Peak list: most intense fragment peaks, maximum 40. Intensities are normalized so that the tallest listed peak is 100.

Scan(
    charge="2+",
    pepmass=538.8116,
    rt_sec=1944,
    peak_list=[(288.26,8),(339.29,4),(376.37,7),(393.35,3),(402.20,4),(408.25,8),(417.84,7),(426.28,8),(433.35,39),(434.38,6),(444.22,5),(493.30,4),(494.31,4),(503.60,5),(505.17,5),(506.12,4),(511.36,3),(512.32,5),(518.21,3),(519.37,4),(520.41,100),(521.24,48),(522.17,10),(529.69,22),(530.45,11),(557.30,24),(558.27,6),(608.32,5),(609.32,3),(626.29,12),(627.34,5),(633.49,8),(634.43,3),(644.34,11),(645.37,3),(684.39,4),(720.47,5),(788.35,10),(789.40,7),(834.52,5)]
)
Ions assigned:
b_3-H2O	339.29
y_1	376.37
y_6^2	417.84
b_4-H2O	426.28
y_2	433.35
y_2+i	434.38
b_4	444.22
y_3	520.41
p-H2O^2	529.69
b_5	557.30
b_5+i	558.27
b_6-H2O	626.29
y_4	633.49
y_4+i	634.43
b_6	644.34
b_6+i	645.37
b_7-NH3	684.39
y_5	720.47
y_6	834.52
Hits: {"EINSLSGK[+229.1629]": 0.99}
Chemical formula: C43[13C]4H82N11[15N]O16 | Precursor error: +0.9 ppm | Share of listed intensity explained: 64% | Bond coverage: 6 of 7 | Observed mass: 1075.609 Da | Residues the ladder does not order: E1-I2

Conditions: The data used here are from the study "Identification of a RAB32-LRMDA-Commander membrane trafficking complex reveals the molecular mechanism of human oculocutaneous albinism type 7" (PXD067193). Biological source: Homo sapiens. Sample details: material: GFP-trap pulldown from cultured cells; treatment: GFP-trap pull-down; method: TMT 10plex, high-pH fractionated, SPS-MS3, Proteome Discoverer result file. The digestion used trypsin. Ion dissociation was performed by CID. Low-resolution MS/MS; allow 0.5 m/z on fragment masses.